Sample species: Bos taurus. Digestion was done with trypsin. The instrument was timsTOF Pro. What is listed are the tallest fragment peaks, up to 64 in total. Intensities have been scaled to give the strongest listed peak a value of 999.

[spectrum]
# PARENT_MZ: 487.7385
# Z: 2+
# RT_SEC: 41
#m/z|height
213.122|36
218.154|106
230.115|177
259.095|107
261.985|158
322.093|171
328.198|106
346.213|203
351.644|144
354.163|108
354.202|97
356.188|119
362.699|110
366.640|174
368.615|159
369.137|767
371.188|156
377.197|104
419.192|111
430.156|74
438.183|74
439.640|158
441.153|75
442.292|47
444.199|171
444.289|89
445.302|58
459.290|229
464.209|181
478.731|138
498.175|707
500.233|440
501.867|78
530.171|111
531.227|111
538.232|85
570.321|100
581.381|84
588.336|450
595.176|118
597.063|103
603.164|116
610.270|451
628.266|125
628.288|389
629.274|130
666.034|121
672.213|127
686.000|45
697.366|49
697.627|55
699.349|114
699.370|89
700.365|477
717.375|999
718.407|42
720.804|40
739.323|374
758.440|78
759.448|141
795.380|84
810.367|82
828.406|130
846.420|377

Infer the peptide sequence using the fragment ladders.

Precursor m/z = 487.7385, charge = 2+, neutral mass = 973.462 Da.

The y ions, taken from the C-terminus, build up from water plus a proton (19.018):
y2 218.154: +199.136 = a mass that would fit A + K
y3 346.213: +128.059 = Q
y4 459.290: +113.077 = L/I
y5 588.336: +129.046 = E
y6 717.375: +129.039 = E
y7 846.420: +129.045 = E
The gap from the last y ion to the whole peptide (MH+) is 128.05, which corresponds to Q

So far the sequence reads QEEELQ[199.136 Da], with masses in place of the unread parts. Leu and Ile weigh the same, so both are written L.

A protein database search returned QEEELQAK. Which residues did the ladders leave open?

199.136: AK, 199.132 by calculation
The whole peptide comes to 973.472 Da, against 973.462 measured.

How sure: firm, 99%
Peak labels:
218.154 y2
346.213 y3
459.290 y4
588.336 y5
717.375 y6
846.420 y7
629.274 b5
328.198 y3-18
570.321 y5-18
699.370 y6-18
828.406 y7-18
369.137 b3-18
498.175 b4-18
739.323 b6-18
810.367 b7-18
230.115 a2
478.731 precursor-18^2
500.233 int(EELQ)